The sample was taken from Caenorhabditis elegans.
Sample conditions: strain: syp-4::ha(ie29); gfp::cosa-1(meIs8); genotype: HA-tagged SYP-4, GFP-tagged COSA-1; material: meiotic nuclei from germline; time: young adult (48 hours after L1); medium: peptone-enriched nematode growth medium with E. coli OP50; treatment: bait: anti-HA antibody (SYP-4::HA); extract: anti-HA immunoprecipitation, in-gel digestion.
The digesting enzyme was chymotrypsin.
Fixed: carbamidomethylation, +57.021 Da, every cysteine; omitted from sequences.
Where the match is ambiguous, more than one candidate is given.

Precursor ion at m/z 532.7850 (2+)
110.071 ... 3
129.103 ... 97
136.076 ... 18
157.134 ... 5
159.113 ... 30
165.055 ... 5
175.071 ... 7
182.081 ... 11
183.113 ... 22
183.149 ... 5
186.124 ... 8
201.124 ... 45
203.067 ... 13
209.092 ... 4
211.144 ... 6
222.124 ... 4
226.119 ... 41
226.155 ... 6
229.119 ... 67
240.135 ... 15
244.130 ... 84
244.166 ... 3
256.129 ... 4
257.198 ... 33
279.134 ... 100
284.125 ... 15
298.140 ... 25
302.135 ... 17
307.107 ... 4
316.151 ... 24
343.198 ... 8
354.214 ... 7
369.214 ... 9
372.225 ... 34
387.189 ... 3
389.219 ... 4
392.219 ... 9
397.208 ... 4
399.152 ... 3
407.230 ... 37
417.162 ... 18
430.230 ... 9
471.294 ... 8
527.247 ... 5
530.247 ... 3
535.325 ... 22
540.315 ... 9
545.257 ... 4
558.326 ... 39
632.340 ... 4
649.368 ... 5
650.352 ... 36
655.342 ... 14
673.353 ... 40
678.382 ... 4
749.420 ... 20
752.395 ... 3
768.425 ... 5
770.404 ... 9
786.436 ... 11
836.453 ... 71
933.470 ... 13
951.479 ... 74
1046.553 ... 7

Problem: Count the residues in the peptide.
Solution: Residues: 9.

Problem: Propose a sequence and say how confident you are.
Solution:
#1 IDSVDKKPY (99%)

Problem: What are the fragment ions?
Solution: 182.081 = y_1 | 279.134 = y_2 | 407.230 = y_3 | 535.325 = y_4 | 650.352 = y_5 | 749.420 = y_6 | 836.453 = y_7 | 951.479 = y_8 | 229.119 = b_2 | 316.151 = b_3 | 530.247 = b_5 | 786.436 = b_7 | 389.219 = y_3-H2O | 632.340 = y_5-H2O | 933.470 = y_8-H2O | 298.140 = b_3-H2O | 397.208 = b_4-H2O | 768.425 = b_7-H2O | 201.124 = a_2 | 175.071 = int. DS-CO | 203.067 = int. DS | 226.155 = int. KP | 244.130 = int. DK | 257.198 = int. KK | 284.125 = int. DSV-H2O | 302.135 = int. DSV | 343.198 = int. VDK | 372.225 = int. DKK | 417.162 = int. DSVD | 430.230 = int. SVDK | 471.294 = int. VDKK | 136.076 = immonium Y

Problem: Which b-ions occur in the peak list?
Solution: b2, b3, b5 and b7.

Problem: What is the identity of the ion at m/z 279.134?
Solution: The peak at m/z 279.134 is assigned to y_2, which represents the last 2 residues (PY), charge 1+.